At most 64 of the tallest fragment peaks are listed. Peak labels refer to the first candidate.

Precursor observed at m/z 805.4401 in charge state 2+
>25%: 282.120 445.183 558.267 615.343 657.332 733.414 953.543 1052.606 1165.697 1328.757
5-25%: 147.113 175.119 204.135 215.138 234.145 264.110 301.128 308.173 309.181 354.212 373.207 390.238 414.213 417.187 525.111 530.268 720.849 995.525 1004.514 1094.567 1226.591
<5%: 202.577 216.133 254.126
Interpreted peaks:
147.113	y1+ +K
234.145	y2+ +S
390.238	y4+ +GV
615.343	y6+ +PQ
953.543	y9+ +E(-h2o)VK
1052.606	y10+ +V
1165.697	y11+ +I
1328.757	y12+ +Y
733.414	y13++ +H
282.120	b3+ +SGH
445.183	b4+ +Y
558.267	b5+ +I
657.332	b6+ +V
995.525	b9+ +E(-h2o)VK
216.133	y2-H2O+
373.207	y4-NH3+
264.110	b3-H2O+
254.126	a3+
417.187	a4+
530.268	a5+
301.128	HY internal
354.212	KPQ internal
414.213	HYI internal
Proposed peptide: SGHYIVE(-h2o)VKPQGVSK
Match confidence: good
Other possibilities: none found
PTMs: dehydration on E7; Elemental formula: C73H116N20O21; Monoisotopic mass: 1608.8624 Da; Intensity explained: 89%; Taxon: Arabidopsis thaliana; Neutral mass: 1608.866 Da; Order taken from the database: S1-G2, E7-K9, P10-Q11, G12-V13

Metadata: The biological source of the sample is Arabidopsis thaliana. The enzyme used for digestion was trypsin.